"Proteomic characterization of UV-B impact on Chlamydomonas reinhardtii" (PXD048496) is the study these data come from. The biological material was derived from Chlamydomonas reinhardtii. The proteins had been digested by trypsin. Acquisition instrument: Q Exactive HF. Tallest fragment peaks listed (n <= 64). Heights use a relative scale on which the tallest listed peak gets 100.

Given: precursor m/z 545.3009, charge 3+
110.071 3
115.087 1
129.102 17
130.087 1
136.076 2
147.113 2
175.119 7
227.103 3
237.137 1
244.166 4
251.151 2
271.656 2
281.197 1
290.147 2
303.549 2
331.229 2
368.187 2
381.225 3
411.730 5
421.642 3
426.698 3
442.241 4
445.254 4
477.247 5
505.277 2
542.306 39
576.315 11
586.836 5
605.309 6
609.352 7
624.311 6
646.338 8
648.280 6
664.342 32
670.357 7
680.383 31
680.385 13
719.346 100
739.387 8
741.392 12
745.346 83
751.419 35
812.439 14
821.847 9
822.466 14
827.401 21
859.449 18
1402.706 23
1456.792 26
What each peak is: 175.119: y1; 237.137: b2-NH3; 271.656: y6++; 411.730: b10++; 442.241: y10++; 445.254: y5; 542.306: y6; 609.352: b7; 670.357: y7; 680.383: b8; 739.387: y18++; 741.392: y8; 751.419: b9; 812.439: y9; 822.466: b10
Possible identities:
1. RPAAAAAAAAAAQPGAAAR	confident
Modifications: none; Molecular formula: C68H116N26O21; Mass error: +0.0 ppm; Matched intensity: 31%; Stretches of unproven order: P2-A7, G15-A18